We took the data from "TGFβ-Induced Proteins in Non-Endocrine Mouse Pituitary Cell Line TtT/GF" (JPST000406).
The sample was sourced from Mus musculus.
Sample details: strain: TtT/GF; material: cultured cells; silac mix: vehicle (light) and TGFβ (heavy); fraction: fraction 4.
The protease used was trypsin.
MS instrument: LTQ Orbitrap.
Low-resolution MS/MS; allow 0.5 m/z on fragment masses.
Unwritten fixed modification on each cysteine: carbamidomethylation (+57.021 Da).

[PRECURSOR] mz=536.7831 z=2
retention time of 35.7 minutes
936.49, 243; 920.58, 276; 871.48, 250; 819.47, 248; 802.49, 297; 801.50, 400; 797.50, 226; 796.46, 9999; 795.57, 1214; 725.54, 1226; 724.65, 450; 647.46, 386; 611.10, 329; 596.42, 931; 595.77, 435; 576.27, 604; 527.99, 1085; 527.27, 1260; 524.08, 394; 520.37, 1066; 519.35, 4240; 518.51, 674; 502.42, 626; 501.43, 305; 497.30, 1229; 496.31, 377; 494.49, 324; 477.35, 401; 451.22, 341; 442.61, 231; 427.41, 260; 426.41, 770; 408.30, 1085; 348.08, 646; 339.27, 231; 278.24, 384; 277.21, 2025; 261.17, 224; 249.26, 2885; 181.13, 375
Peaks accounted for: {"339.27": "y3 +GEK[+6.0201]", "426.41": "y4 +S", "497.30": "y5 +A", "596.42": "y6 +V", "725.54": "y7 +E", "796.46": "y8 +A", "277.21": "b2 +YL", "348.08": "b3 +A", "477.35": "b4 +E", "576.27": "b5 +V", "647.46": "b6 +A", "920.58": "b9 +SGE", "408.30": "y4-H2O", "249.26": "a2", "527.99": "parent-H2O^2+", "427.41": "y4 13C", "797.50": "y8 13C"}
Leading candidate: YLAEVASGEK[+6.0201] [high, 99%]
PTMs: a heavy SILAC label on K10
Monoisotopic mass: 1071.5544 Da
Matched intensity: 62%
Bonds covered: 7 of 9
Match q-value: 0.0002
Organism: Mus musculus
Stretches of unproven order: Y1-L2, G8-E9